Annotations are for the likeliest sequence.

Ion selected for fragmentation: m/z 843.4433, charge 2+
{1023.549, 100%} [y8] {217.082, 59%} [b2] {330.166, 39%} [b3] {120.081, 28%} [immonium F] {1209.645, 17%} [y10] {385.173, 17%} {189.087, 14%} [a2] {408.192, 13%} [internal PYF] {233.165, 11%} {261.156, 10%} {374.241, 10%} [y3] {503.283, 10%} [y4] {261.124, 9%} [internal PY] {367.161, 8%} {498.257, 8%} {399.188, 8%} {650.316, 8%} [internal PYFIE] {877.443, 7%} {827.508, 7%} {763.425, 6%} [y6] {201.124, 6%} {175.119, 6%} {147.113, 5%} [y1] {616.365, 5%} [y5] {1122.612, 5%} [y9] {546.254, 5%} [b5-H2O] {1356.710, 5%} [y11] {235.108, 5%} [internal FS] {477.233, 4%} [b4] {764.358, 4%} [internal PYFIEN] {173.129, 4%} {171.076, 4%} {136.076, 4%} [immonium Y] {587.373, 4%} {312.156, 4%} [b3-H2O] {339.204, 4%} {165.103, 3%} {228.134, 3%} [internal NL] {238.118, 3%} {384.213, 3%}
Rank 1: SELFSVPYFIENLK
Chance of being right: 0.99
Other candidates: nothing close
Theoretical neutral mass: 1684.8712 Da | Mass error: +0.5 ppm | Explained intensity: 76% | From protein: Uncharacterized protein YvfG (yvfG, P71066) | Position in protein: 2-15 | Protein's organism: Bacillus subtilis | Neutral mass: 1684.872 Da

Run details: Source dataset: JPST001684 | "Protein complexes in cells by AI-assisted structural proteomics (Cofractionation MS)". Origin (species): Bacillus subtilis subsp. subtilis str. 168. Digested with trypsin. Tandem mass spectra were obtained on Q Exactive.